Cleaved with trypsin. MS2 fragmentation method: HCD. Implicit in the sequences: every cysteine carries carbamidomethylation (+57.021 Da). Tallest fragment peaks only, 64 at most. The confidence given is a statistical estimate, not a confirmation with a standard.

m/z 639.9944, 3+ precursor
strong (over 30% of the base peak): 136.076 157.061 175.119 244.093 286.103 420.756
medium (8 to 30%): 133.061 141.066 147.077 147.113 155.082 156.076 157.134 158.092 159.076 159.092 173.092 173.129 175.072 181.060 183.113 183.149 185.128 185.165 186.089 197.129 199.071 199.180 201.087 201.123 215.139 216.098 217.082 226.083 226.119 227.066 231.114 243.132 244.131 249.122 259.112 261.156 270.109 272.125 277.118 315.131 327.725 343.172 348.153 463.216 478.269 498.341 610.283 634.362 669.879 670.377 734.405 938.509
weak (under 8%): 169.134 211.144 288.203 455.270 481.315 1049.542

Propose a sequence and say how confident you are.
SSEFEAAIQN[Deamidated]GERPLLR, very high

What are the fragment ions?
147.08 -> a2; 157.06 -> b2-H2O; 158.09 -> y1-NH3; 175.07 -> b2; 175.12 -> y1; 272.13 -> int. EAA; 286.10 -> b3-H2O; 288.20 -> y2; 327.73 -> y5^2+; 343.17 -> int. GER; 348.15 -> int. FEA; 420.76 -> y7^2+; 478.27 -> y8^2+; 481.32 -> y4-NH3; 498.34 -> y4; 634.36 -> y11^2+; 669.88 -> y12^2+; 670.38 -> y12^2+ iso1; 734.41 -> y13^2+; 938.51 -> y8-NH3

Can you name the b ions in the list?
b2.

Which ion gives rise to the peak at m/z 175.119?
m/z 175.119: y1, the last residue (R), charge 1+.

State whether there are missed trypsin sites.
None.